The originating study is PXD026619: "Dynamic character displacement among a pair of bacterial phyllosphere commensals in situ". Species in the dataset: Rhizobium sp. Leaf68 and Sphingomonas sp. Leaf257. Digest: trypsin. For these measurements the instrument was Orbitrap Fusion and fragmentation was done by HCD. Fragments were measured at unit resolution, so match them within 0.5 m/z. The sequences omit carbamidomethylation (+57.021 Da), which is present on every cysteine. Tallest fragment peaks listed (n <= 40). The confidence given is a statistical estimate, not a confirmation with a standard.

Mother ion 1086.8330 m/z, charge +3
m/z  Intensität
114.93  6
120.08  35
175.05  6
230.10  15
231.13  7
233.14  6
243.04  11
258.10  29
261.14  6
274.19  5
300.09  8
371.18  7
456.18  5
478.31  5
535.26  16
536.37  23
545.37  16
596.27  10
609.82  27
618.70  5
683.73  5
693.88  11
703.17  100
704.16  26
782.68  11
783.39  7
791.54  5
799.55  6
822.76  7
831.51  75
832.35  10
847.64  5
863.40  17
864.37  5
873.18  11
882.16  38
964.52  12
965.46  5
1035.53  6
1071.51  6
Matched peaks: 120.08 is F immonium | 175.05 is y1+ | 243.04 is b2+ | 274.19 is y2+ | 300.09 is b3+ | 371.18 is b4+ | 478.31 is y4+ | 535.26 is y5+ | 545.37 is b11++ | 596.27 is b7-NH3+ | 618.70 is b12++ | 703.17 is y7+ or y14++ | 782.68 is y15++ | 799.55 is b15++ | 831.51 is y16++ | 863.40 is y8+ | 864.37 is y8+ M+1 | 873.18 is y17-H2O++ or y17-NH3++ | 882.16 is y17++ | 964.52 is y9+ | 965.46 is y9+ M+1 | 1035.53 is y10+ | 1071.51 is b11-H2O+
Potential peptides:
#1 NQGANGAFNNTFFLTPCPTGNATCPAGGFVR, probability 90%
Calculated monoisotopic mass: 3257.4771 Da | Mass error: +0.0 ppm | Intensity explained: 67% | Precursor neutral mass: 3257.477 Da | Order not shown by the fragments: N1-Q2, N5-T11, F13-L14, C17-N21, C24-A26, G28-F29